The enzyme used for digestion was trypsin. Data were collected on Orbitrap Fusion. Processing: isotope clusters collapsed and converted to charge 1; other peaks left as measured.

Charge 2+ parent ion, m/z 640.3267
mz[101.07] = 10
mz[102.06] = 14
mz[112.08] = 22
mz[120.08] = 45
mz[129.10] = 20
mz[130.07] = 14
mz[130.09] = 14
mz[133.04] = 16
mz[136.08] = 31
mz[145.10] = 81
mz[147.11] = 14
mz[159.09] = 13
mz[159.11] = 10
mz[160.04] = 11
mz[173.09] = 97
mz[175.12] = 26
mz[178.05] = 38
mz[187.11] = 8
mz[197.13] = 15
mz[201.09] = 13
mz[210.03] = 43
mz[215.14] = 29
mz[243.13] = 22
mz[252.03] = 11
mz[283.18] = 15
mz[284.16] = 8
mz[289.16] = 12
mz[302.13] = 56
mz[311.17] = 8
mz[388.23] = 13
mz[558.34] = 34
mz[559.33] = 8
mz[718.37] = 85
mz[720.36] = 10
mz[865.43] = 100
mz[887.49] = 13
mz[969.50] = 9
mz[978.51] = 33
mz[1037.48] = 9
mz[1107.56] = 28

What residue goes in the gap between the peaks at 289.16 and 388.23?
Measured gap 99.07 versus residue mass 99.07: a match to valine (V).

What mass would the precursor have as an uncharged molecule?
It comes to 1278.639 Da, via (m/z − 1.00728) × 2.

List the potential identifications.
TAELFC[+57.0215]GIVNR (very high)

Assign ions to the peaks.
102.06 = immonium E | 120.08 = immonium F | 133.04 = immonium C(cam) | 145.10 = a2 | 173.09 = b2 | 175.12 = y1 | 201.09 = int. AE | 215.14 = int. EL-CO | 243.13 = int. EL | 289.16 = y2 | 302.13 = b3 | 388.23 = y3 | 558.34 = y5 | 718.37 = y6 | 865.43 = y7 | 978.51 = y8 | 1107.56 = y9

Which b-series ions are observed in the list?
b2 and b3.

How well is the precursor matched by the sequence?
Taking 640.3268 as the calculated m/z, the error equals -0.2 ppm.